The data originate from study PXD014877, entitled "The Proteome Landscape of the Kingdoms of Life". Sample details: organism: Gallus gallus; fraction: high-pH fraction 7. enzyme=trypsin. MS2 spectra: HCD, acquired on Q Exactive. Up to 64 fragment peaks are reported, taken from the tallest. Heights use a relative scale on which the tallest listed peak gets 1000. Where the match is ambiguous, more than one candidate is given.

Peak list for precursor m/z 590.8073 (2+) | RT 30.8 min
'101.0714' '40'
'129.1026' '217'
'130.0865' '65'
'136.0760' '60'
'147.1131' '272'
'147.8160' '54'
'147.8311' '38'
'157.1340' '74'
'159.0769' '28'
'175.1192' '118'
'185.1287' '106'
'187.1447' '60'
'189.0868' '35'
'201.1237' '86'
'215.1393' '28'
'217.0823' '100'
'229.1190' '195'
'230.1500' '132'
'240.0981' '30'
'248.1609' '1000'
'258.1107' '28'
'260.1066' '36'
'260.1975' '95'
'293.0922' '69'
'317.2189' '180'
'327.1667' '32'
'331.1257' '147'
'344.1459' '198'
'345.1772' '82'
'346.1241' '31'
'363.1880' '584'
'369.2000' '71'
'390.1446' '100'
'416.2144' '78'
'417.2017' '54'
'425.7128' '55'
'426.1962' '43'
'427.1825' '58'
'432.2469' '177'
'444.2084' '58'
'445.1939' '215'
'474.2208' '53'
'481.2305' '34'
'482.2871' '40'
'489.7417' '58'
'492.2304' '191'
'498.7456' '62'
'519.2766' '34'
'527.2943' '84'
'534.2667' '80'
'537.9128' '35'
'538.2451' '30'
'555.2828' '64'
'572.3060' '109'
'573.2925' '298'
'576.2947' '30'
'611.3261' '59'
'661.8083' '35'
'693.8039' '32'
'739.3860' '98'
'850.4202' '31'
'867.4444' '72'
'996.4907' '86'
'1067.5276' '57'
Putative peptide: IAEQQEIH(+57.02)R
Est. probability: 90%
Formula: C49H81N17O17 | Monoisotopic mass: 1179.5996 Da | Precursor error: +0.3 ppm | Backbone bonds with an ion: 8 of 8 | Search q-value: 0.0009 | From protein: Desmoplakin spectrin-like domain-containing protein (LOC107050955, A0A8V0Y0I0) | Protein's organism: Gallus gallus | Observed mass: 1179.600 Da
Peak labels:
'101.0714' '40' Imm-Q
'129.1026' '217' unassigned
'130.0865' '65' unassigned
'136.0760' '60' unassigned
'147.1131' '272' unassigned
'147.8160' '54' unassigned
'147.8311' '38' unassigned
'157.1340' '74' a2
'159.0769' '28' unassigned
'175.1192' '118' y1
'185.1287' '106' b2
'187.1447' '60' unassigned
'189.0868' '35' unassigned
'201.1237' '86' unassigned
'215.1393' '28' unassigned
'217.0823' '100' unassigned
'229.1190' '195' unassigned
'230.1500' '132' unassigned
'240.0981' '30' unassigned
'248.1609' '1000' unassigned
'258.1107' '28' unassigned
'260.1066' '36' unassigned
'260.1975' '95' unassigned
'293.0922' '69' unassigned
'317.2189' '180' unassigned
'327.1667' '32' unassigned
'331.1257' '147' unassigned
'344.1459' '198' unassigned
'345.1772' '82' unassigned
'346.1241' '31' unassigned
'363.1880' '584' unassigned
'369.2000' '71' y2
'390.1446' '100' unassigned
'416.2144' '78' unassigned
'417.2017' '54' unassigned
'425.7128' '55' y6-17^2
'426.1962' '43' unassigned
'427.1825' '58' unassigned
'432.2469' '177' unassigned
'444.2084' '58' unassigned
'445.1939' '215' unassigned
'474.2208' '53' unassigned
'481.2305' '34' unassigned
'482.2871' '40' y3
'489.7417' '58' y7-18^2
'492.2304' '191' unassigned
'498.7456' '62' y7^2
'519.2766' '34' unassigned
'527.2943' '84' unassigned
'534.2667' '80' y8^2
'537.9128' '35' unassigned
'538.2451' '30' unassigned
'555.2828' '64' unassigned
'572.3060' '109' unassigned
'573.2925' '298' unassigned
'576.2947' '30' unassigned
'611.3261' '59' y4
'661.8083' '35' unassigned
'693.8039' '32' unassigned
'739.3860' '98' y5
'850.4202' '31' y6-17
'867.4444' '72' y6
'996.4907' '86' y7
'1067.5276' '57' y8